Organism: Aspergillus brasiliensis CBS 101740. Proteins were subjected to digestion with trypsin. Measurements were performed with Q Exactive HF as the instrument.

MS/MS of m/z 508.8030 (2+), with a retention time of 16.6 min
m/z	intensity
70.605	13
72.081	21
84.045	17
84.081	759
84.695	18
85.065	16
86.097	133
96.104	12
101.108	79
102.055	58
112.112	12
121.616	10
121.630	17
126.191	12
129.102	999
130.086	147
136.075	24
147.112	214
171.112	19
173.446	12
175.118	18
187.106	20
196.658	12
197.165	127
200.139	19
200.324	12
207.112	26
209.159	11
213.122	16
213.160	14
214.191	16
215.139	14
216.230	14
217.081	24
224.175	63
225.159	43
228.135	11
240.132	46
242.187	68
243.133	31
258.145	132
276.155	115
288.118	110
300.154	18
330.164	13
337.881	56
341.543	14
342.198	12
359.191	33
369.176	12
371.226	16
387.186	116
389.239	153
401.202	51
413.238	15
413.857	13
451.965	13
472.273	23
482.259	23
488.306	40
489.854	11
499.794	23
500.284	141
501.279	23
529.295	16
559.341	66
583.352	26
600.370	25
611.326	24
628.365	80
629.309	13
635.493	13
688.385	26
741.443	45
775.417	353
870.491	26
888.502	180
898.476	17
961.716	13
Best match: KLSEAVLEK
Confidence: 0.99
Modifications: none | Molecular formula: C45H81N11O15 | Calculated mass: 1015.5914 Da | Cleavages seen: 8 of 8 | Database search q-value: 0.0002 | Organism: Aspergillus brasiliensis | Observed mass: 1015.591 Da | Order taken from the database: none
Peaks accounted for:
72.08 → immonium V
84.05 → immonium E-H2O
84.08 → immonium K-NH3
86.10 → immonium L/I
101.11 → a1
102.06 → immonium E
129.10 → y1-H2O
130.09 → y1-NH3
147.11 → y1
171.11 → int. AV
213.16 → int. VL
214.19 → a2
215.14 → int. LE-CO
217.08 → int. SE
224.18 → b2-H2O
225.16 → b2-NH3
242.19 → b2
243.13 → int. LE
258.15 → y2-H2O
276.16 → y2
288.12 → int. SEA
300.15 → int. EAV
330.16 → int. LSE
371.23 → b7++
387.19 → int. SEAV
389.24 → y3
401.20 → int. LSEA
413.24 → int. EAVL
488.31 → y4
499.79 → precursor-H2O++
500.28 → precursor-NH3++
529.30 → b5
559.34 → y5
600.37 → a6
628.37 → b6
688.39 → y6
741.44 → b7
775.42 → y7
870.49 → b8
888.50 → y8